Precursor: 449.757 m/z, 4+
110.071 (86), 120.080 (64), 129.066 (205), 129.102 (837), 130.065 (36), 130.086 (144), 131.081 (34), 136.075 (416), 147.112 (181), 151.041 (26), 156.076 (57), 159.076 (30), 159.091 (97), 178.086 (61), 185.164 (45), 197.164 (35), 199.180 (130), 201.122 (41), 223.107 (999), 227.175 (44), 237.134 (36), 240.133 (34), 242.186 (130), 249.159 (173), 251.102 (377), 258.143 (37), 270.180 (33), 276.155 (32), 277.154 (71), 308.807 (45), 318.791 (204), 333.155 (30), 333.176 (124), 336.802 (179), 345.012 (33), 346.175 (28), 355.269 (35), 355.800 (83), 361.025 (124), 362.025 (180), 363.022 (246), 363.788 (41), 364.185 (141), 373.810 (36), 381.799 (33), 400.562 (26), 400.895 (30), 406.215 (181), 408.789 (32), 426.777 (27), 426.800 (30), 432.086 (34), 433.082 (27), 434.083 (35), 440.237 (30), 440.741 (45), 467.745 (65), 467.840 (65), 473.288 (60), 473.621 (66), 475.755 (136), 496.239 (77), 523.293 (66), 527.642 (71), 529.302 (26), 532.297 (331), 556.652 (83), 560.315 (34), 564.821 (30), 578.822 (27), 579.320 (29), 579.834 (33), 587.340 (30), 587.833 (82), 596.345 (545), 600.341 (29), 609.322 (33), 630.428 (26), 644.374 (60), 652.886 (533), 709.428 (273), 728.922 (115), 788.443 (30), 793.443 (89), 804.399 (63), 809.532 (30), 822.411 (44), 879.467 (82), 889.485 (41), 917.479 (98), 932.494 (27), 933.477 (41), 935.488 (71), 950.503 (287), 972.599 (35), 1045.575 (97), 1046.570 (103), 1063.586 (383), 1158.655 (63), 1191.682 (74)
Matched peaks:
| m/z | ion |
|---|---|
| 147.11 | y1 |
| 276.16 | y2 |
| 333.18 | y3 |
| 496.24 | y4 |
| 609.32 | y5 |
| 879.47 | y7 |
| 440.24 | y7^2 |
| 950.50 | y8 |
| 475.76 | y8^2 |
| 1063.59 | y9 |
| 532.30 | y9^2 |
| 1191.68 | y10 |
| 596.35 | y10^2 |
| 652.89 | y11^2 |
| 709.43 | y12^2 |
| 473.29 | y12^3 |
| 527.64 | y13^3 |
| 556.65 | y14^3 |
| 129.07 | b2 |
| 129.10 | y1-18 |
| 130.09 | y1-17 |
| 258.14 | y2-18 |
| 932.49 | y8-18 |
| 933.48 | y8-17 |
| 1045.58 | y9-18 |
| 523.29 | y9-18^2 |
| 587.34 | y10-18^2 |
| 587.83 | y10-17^2 |
| 644.37 | y11-17^2 |
| 131.08 | int. AS-28 |
| 159.08 | int. AS |
| 199.18 | int. IL-28 |
| 223.11 | int. SY-28 |
| 227.18 | int. IL |
| 242.19 | int. LK |
| 249.16 | int. YI-28 |
| 251.10 | int. SY |
| 277.15 | int. YI |
| 346.18 | int. SYI-18 |
| 355.27 | int. ILK |
| 364.19 | int. SYI |
| 136.08 | Y immonium |
| 473.62 | y12^3 13C |
| 1046.57 | y9-18 13C |
Best match: GASYILKLANRLYGEK
ID confidence: firm, 99%
Monoisotopic mass: 1794.9992 Da; Share of listed intensity explained: 70%; Bond coverage: 13 of 15; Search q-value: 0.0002; Organism: Homo sapiens; Precursor neutral mass: 1794.999 Da

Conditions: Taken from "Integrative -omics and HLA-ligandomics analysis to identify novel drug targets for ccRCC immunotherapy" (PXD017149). Organism: Homo sapiens. Digestion enzyme: none used. Setup: LTQ Orbitrap, HCD.